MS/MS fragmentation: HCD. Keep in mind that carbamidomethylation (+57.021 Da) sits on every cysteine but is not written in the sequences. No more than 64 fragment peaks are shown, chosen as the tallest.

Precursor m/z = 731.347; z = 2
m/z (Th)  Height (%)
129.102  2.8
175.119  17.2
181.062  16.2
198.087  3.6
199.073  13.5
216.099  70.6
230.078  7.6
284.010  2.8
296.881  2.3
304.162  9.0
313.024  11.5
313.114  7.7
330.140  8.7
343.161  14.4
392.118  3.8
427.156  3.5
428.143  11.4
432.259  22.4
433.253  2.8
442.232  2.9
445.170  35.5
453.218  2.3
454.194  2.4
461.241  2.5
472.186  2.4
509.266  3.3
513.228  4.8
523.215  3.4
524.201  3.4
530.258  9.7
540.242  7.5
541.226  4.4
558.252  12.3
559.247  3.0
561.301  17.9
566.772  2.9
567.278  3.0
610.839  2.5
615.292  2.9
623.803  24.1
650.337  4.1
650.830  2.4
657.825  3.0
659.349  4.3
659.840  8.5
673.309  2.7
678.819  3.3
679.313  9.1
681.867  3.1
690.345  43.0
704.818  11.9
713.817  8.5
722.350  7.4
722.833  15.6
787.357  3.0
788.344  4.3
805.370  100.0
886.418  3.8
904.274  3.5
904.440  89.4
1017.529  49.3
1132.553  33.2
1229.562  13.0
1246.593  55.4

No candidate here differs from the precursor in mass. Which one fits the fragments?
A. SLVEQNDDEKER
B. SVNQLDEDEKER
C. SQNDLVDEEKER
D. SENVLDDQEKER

C fits best.

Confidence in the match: 99%
Peak labels: 175.119 y1; 198.087 b2-H2O; 199.073 b2-NH3; 216.099 b2; 230.078 ND internal; 304.162 y2; 313.114 b3-NH3; 330.140 b3; 343.161 NDL internal; 427.156 b4-H2O; 428.143 b4-NH3; 432.259 y3; 442.232 NDLV internal; 445.170 b4; 509.266 y8++; 530.258 a5; 540.242 b5-H2O; 541.226 b5-NH3; 558.252 b5; 561.301 y4; 566.772 y9++; 567.278 y9++ M+1; 615.292 y10-NH3++; 623.803 y10++; 673.309 y5-NH3; 678.819 y11-H2O++; 679.313 y11-NH3++; 690.345 y5; 722.350 precursor-H2O++; 722.833 precursor-NH3++; 787.357 y6-H2O; 788.344 y6-NH3; 805.370 y6; 886.418 y7-H2O; 904.440 y7; 1017.529 y8; 1132.553 y9; 1229.562 y10-NH3; 1246.593 y10